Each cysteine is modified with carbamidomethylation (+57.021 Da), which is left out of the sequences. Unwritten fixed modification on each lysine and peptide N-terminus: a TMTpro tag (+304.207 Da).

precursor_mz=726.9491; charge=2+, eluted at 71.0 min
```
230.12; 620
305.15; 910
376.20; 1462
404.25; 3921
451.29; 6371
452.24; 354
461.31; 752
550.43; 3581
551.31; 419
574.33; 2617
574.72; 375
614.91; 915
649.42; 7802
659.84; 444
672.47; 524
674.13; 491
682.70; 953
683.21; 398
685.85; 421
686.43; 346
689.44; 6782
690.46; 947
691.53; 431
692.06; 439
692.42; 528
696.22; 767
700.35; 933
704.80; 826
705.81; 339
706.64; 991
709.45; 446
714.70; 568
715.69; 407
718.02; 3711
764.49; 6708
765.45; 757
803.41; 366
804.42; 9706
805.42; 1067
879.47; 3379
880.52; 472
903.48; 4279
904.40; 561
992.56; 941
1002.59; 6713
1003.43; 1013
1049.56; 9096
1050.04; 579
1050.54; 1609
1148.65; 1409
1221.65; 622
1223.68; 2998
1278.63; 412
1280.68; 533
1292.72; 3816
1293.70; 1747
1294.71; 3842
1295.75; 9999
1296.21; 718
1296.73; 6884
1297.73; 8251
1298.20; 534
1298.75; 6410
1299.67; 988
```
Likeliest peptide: VGLDDVVK - 0.99
Mods: only the fixed ones
Elemental formula: C53[13C]14H115N11[15N]4O19
Matched intensity: 56%
Protein match: Exodeoxyribonuclease III (KY5_6655, A0A291QJP9)
Organism: Streptomyces formicae
Measured neutral mass: 1451.884 Da
Matched peaks: 376.20: a1, 404.25: b1, 451.29: y1, 452.24: y1 13C, 461.31: b2, 550.43: y2, 551.31: y2 13C, 574.33: b3, 649.42: y3, 689.44: b4, 690.46: b4 13C, 718.02: precursor-H2O++, 764.49: y4, 765.45: y4 13C, 804.42: b5, 805.42: b5 13C, 879.47: y5, 880.52: y5 13C, 903.48: b6, 904.40: b6 13C, 992.56: y6, 1002.59: b7, 1003.43: b7 13C, 1049.56: y7

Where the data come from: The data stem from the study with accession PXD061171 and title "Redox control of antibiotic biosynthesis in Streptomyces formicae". The sample analysed here came from Streptomyces formicae. Sample details: material: whole-cell biomass; medium: SFM agar; time: 5 days growth. The protease here was trypsin. Acquisition details: instrument Orbitrap Eclipse, fragmentation CID. Fragments were measured at unit resolution, so match them within 0.5 m/z.